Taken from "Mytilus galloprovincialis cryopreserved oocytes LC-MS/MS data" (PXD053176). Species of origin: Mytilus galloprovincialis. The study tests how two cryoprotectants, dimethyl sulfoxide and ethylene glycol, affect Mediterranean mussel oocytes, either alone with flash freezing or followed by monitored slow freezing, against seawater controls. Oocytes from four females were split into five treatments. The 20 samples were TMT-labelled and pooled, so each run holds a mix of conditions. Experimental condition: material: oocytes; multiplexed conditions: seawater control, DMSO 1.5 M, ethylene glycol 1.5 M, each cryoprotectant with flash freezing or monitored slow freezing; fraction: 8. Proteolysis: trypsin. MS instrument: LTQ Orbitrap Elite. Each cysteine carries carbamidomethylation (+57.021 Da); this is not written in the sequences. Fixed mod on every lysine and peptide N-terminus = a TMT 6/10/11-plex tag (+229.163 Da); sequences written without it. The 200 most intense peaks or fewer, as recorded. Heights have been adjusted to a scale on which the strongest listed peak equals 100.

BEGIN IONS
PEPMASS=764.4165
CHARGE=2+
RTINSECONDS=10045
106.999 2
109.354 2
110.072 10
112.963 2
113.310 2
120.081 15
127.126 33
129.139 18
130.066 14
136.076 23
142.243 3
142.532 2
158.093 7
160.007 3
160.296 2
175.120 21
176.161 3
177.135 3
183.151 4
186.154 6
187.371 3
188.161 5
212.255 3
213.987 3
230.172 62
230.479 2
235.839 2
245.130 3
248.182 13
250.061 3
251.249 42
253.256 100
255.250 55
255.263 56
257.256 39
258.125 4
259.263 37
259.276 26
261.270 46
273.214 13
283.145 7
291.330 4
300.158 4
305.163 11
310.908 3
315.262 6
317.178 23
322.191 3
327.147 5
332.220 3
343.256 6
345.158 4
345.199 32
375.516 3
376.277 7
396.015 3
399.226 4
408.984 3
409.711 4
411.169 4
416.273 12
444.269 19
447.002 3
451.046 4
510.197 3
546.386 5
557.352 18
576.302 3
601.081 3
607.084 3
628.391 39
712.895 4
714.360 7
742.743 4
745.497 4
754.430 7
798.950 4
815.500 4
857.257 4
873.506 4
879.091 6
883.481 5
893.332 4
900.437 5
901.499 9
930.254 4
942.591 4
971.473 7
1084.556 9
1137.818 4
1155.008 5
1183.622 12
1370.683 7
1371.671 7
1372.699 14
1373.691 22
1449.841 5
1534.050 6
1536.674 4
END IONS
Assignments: 120.08 -> immonium F, 127.13 -> reporter, 129.14 -> reporter, 136.08 -> immonium Y, 158.09 -> y1-NH3, 175.12 -> y1, 230.17 -> whole tag, 305.16 -> y2-NH3, 322.19 -> y2, 327.15 -> internal AWS-H2O, 345.16 -> internal AWS, 345.20 -> b1, 416.27 -> a2, 444.27 -> b2, 557.35 -> b3, 628.39 -> b4, 714.36 -> y6, 873.51 -> a6, 883.48 -> b6-H2O, 900.44 -> y7, 901.50 -> b6, 971.47 -> y8, 1084.56 -> y9, 1183.62 -> y10
Sequence: DVLAWSAAYFR
Confidence in the match: 0.99
Modified residues: only the fixed ones
Theoretical neutral mass: 1526.8085 Da
Error: +6.5 ppm
Share of listed intensity explained: 34%
Cleavages seen: 8 of 10
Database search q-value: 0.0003
Taxon: Mytilus galloprovincialis
Measured neutral mass: 1526.818 Da